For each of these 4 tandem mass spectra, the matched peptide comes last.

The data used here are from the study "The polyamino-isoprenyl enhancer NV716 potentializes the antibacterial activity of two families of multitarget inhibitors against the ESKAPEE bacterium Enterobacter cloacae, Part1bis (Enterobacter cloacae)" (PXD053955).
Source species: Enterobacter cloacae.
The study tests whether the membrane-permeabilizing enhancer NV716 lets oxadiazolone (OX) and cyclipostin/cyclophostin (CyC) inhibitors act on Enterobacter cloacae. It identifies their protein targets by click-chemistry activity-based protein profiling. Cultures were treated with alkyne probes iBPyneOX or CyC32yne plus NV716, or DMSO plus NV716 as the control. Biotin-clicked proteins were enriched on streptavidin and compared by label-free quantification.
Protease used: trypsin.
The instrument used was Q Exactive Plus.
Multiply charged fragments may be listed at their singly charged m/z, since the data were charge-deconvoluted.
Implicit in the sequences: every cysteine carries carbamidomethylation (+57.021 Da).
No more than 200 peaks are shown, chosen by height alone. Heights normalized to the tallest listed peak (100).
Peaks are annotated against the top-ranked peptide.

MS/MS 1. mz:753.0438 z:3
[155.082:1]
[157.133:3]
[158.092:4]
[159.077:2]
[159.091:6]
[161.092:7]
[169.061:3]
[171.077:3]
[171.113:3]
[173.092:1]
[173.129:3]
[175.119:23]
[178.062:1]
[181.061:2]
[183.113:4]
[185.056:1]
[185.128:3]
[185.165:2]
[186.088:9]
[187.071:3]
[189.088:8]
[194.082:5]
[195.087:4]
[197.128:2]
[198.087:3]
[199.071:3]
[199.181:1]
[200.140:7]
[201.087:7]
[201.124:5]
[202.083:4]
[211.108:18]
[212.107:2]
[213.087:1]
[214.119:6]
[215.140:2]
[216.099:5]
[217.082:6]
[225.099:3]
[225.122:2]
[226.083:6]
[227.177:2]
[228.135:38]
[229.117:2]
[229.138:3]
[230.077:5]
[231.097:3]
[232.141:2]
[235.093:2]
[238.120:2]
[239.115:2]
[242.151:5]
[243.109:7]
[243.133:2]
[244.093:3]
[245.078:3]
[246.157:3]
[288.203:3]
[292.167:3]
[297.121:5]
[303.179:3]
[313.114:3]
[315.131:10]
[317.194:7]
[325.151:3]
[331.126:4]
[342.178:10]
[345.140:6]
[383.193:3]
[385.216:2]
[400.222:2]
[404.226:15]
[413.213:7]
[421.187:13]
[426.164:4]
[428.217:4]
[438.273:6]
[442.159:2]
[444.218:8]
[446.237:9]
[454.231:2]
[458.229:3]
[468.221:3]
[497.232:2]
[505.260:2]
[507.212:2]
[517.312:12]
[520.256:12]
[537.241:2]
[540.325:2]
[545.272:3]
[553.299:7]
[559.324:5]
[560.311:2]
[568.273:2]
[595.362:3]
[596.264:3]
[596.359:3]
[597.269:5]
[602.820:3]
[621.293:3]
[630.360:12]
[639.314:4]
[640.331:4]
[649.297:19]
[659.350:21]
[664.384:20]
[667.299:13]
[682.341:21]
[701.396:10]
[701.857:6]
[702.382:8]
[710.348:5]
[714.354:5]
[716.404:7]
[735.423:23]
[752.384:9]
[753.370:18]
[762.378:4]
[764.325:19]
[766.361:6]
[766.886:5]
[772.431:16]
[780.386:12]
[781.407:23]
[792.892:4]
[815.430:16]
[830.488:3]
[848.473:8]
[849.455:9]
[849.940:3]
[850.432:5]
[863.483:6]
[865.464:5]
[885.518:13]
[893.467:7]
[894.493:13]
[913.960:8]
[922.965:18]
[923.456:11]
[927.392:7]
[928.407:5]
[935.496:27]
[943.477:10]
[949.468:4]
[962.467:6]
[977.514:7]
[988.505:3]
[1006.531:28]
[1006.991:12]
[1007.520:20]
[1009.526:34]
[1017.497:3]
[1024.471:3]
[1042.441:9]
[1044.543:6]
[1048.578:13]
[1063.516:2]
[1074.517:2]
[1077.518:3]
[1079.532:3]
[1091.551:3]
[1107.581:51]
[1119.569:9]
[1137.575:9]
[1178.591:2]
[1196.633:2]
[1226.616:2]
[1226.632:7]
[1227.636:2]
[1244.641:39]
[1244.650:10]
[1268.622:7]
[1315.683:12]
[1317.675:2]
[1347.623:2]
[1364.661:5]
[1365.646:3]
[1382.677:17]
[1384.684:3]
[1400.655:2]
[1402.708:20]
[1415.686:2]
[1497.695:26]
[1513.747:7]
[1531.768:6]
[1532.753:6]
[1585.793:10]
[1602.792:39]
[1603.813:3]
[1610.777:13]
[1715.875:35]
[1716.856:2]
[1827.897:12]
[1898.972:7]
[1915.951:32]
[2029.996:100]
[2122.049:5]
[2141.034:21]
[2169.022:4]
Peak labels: 175.119 [y1], 246.157 [y2], 317.194 [y3], 446.237 [y4], 559.324 [y5], 630.360 [y6], 701.396 [y7], 848.473 [y8], 935.496 [y9], 1006.531 [y10], 1107.581 [y11], 1244.641 [y12], 1315.683 [y13], 1402.708 [y14], 701.857 [y14++], 1531.768 [y15], 1602.792 [y16], 1715.875 [y17], 922.965 [y18++], 1915.951 [y19], 2029.996 [y20], 1079.532 [y21++], 228.135 [b2], 342.178 [b3], 413.213 [b4], 158.092 [y1-NH3], 1226.632 [y12-H2O], 1513.747 [y15-H2O], 792.892 [y16-H2O++], 1827.897 [y18-NH3], 913.960 [y18-H2O++], 949.468 [y19-H2O++], 1006.991 [y20-NH3++], 2141.034 [y21-NH3], 211.108 [b2-NH3], 325.151 [b3-NH3], 962.467 [b19-NH3++], 200.140 [a2], 155.082 [internal-TA-H2O], 157.133 [internal-LA-CO], 159.077 [internal-SA], 173.092 [internal-TA], 185.128 [internal-LA], 186.088 [internal-NA], 189.088 [internal-ES-CO], 199.071 [internal-ES-H2O], 201.087 [internal-AE], 215.140 [internal-EL-CO], 217.082 [internal-ES], 225.122 [internal-EL-H2O], 239.115 [internal-HT], 243.109 [internal-QN], 243.133 [internal-EL], 297.121 [internal-NAE-H2O], 315.131 [internal-NAE], 428.217 [internal-NAEL], 229.138 [b2 iso1], 1227.636 [y12-H2O iso1]
Possible identities:
  VQNAELAESAHTASFAAIEAAR (prob. 0.99)

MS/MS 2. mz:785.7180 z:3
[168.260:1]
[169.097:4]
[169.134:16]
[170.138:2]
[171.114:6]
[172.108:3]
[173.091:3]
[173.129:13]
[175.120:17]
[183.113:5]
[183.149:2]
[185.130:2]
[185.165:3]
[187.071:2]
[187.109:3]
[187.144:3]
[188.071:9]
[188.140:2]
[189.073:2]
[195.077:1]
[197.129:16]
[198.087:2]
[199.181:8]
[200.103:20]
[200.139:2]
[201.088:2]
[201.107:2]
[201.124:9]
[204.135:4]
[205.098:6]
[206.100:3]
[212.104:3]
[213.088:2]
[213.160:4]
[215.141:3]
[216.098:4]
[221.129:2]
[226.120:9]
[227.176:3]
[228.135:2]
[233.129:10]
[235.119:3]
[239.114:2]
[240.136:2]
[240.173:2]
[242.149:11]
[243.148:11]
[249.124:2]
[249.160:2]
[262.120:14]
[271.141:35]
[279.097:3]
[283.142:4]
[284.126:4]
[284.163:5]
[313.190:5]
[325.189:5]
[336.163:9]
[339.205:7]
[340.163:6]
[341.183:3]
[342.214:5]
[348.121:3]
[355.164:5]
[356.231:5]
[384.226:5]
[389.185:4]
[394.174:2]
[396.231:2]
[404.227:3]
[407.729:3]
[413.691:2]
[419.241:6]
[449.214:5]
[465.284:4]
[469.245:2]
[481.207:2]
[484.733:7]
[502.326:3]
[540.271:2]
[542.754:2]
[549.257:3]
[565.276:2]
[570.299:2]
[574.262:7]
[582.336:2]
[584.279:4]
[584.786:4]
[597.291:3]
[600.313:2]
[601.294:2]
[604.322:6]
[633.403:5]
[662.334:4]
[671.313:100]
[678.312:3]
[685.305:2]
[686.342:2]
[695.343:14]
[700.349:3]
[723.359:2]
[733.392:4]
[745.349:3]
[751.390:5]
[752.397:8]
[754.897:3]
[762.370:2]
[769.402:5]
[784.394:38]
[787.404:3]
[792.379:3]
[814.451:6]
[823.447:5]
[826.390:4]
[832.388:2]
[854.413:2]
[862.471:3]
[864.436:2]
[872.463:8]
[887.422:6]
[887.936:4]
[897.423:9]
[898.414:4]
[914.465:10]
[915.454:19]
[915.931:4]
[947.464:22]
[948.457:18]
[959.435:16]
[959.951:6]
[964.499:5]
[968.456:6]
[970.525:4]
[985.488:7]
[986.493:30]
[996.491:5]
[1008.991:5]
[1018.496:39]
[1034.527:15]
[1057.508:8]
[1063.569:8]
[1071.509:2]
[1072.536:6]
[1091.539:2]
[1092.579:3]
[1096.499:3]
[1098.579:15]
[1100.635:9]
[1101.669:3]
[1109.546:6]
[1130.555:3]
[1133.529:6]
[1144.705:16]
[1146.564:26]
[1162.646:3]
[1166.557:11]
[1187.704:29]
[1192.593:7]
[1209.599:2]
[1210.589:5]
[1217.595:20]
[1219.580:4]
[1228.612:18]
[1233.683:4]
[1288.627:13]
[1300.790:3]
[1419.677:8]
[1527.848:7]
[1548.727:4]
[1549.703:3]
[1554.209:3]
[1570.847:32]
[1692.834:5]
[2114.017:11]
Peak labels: 175.120 [y1], 574.262 [y4], 671.313 [y5], 336.163 [y5++], 947.464 [y7], 1018.496 [y8], 1146.564 [y9], 1217.595 [y10], 1288.627 [y11], 1419.677 [y12], 1548.727 [y13], 887.422 [y15++], 915.931 [y16++], 959.435 [y17++], 1008.991 [y18++], 2114.017 [y19], 1057.508 [y19++], 242.149 [b3], 339.205 [b4], 582.336 [b7], 1209.599 [b13], 565.276 [y9-NH3++], 1192.593 [b13-NH3], 271.141 [internal-AAQ], 283.142 [internal-GPQ], 284.163 [internal-PVS], 341.183 [internal-PVSG], 355.164 [internal-PQE]
Possible identities:
  AGLPVSGPQEMAAQAYLPHMMR (prob. 0.99)

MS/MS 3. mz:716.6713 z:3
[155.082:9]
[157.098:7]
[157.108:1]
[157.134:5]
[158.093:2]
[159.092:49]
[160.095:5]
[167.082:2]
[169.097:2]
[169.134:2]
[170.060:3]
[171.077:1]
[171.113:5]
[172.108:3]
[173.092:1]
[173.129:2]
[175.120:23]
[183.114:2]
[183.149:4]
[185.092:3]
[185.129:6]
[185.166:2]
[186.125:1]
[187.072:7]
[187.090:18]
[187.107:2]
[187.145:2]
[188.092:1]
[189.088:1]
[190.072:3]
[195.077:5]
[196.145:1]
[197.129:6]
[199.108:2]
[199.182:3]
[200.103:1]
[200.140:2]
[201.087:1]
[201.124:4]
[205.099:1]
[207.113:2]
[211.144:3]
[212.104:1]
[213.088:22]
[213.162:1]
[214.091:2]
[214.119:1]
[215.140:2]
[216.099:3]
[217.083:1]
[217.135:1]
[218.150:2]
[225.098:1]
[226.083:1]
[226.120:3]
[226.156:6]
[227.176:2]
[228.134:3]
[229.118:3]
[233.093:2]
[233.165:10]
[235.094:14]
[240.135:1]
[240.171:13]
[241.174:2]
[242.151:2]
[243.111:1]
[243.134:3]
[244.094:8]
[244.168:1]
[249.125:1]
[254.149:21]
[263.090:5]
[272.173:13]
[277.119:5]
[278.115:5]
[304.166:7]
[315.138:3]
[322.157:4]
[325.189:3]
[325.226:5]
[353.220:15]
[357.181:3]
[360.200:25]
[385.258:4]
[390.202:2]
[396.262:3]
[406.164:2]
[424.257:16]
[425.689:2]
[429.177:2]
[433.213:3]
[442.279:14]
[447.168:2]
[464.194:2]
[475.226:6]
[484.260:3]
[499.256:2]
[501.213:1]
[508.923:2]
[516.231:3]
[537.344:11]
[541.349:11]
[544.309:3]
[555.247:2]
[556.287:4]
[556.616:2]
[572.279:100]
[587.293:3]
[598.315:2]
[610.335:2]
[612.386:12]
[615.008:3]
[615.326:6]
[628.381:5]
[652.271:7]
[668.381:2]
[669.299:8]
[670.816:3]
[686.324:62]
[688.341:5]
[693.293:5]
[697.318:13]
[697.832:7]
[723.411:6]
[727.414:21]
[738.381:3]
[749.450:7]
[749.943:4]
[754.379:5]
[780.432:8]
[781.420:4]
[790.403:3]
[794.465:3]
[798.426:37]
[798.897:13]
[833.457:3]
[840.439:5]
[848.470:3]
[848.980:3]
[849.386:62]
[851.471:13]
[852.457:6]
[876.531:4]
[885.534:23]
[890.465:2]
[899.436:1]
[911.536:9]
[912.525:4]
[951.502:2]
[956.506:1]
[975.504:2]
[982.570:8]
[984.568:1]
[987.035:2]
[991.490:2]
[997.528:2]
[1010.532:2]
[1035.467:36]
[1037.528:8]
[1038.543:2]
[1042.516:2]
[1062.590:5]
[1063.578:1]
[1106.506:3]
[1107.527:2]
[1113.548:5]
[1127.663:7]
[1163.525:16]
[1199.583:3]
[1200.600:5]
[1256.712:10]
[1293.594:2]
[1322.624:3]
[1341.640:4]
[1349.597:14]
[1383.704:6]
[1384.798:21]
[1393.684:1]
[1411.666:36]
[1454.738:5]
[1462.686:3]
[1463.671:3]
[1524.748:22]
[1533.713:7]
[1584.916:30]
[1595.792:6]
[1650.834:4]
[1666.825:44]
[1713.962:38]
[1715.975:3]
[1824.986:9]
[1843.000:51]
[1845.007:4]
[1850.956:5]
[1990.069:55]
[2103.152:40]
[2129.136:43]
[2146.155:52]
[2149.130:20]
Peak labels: 175.120 [y1], 360.200 [y3], 475.226 [y4], 572.279 [y5], 849.386 [y7], 1035.467 [y8], 1106.506 [y9], 1163.525 [y10], 1349.597 [y12], 1533.713 [y14], 263.090 [b2], 516.231 [b5], 1042.516 [b11], 1113.548 [b12], 1462.686 [b14], 157.108 [y1-H2O], 158.093 [y1-NH3], 555.247 [y5-NH3], 669.299 [y6-NH3], 781.420 [b8-H2O], 235.094 [a2], 226.083 [internal-GEG-H2O], 242.151 [internal-ALG], 244.094 [internal-GEG], 254.149 [internal-PGV], 353.220 [internal-PGVV], 357.181 [internal-LGEG], 424.257 [internal-PGVVA], 464.194 [internal-WYN], 537.344 [internal-PGVVAL], 159.092 [imm W], 160.095 [imm W iso1]
Possible identities:
  MMPGVVALGEGAWYNPDANR (prob. 0.99)

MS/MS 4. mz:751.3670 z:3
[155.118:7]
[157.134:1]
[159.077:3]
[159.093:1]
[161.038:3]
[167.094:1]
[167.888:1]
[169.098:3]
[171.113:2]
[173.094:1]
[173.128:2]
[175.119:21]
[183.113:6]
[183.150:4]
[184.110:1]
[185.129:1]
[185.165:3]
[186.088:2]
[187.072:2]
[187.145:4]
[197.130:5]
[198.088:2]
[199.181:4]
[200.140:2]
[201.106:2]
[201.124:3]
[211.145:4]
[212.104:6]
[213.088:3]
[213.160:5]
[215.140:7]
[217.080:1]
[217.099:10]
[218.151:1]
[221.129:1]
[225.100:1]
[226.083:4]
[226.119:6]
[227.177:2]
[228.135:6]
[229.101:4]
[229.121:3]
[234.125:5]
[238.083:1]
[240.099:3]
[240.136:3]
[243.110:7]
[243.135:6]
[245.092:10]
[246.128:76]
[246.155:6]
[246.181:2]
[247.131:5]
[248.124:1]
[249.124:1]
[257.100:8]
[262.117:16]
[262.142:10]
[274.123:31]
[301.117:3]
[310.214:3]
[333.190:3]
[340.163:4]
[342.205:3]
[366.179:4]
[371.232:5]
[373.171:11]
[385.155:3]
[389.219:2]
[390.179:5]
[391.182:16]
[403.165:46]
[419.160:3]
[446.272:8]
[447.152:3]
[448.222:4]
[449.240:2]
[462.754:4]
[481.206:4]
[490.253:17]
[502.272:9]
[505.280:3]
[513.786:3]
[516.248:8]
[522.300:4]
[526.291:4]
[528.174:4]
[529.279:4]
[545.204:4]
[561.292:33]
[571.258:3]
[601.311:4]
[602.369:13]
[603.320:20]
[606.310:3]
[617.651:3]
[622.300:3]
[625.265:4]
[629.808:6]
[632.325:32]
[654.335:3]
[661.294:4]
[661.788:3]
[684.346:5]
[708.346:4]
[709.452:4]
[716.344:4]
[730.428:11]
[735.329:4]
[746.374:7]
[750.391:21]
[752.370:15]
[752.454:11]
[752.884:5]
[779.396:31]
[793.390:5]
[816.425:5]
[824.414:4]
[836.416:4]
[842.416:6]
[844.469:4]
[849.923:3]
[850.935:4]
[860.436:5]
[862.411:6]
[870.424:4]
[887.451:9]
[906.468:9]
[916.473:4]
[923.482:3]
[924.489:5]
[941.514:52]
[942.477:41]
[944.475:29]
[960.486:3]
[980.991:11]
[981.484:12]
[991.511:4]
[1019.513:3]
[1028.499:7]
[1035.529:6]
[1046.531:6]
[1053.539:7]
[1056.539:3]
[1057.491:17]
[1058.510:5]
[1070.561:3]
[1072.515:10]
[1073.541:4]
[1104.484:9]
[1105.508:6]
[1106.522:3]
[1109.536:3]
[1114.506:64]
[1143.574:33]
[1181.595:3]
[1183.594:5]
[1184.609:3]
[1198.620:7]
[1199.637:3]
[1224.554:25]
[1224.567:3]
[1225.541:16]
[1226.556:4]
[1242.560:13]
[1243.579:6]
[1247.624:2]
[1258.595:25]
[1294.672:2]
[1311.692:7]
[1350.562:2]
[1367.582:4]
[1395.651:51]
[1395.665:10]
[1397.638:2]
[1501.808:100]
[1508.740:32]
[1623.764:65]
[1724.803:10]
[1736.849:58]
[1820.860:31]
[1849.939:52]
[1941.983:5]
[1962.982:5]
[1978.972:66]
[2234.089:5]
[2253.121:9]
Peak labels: 175.119 [y1], 246.155 [y2], 502.272 [y5], 603.320 [y6], 887.451 [y8], 944.475 [y9], 1072.515 [y10], 1143.574 [y11], 1258.595 [y12], 629.808 [y12++], 1395.651 [y13], 1508.740 [y14], 1623.764 [y15], 1736.849 [y16], 1849.939 [y17], 1978.972 [y18], 1046.531 [y19++], 274.123 [b2], 403.165 [b3], 516.248 [b4], 1109.536 [b9], 870.424 [y8-NH3], 916.473 [y17-H2O++], 980.991 [y18-H2O++], 385.155 [b3-H2O], 246.128 [a2], 159.077 [internal-TG], 186.088 [internal-QG], 187.072 [internal-DA], 199.181 [internal-LL-CO], 201.124 [internal-LD-CO], 215.140 [internal-LE-CO], 221.129 [internal-FT-CO], 227.177 [internal-LL], 229.121 [internal-LD], 243.135 [internal-LE], 249.124 [internal-FT], 342.205 [internal-LLD], 366.179 [internal-DLH], 481.206 [internal-DLHD], 247.131 [a2 iso1], 981.484 [y18-H2O++ iso1]
Possible identities:
  CLELLDLHDAQGHFTGAQAR (prob. 0.99)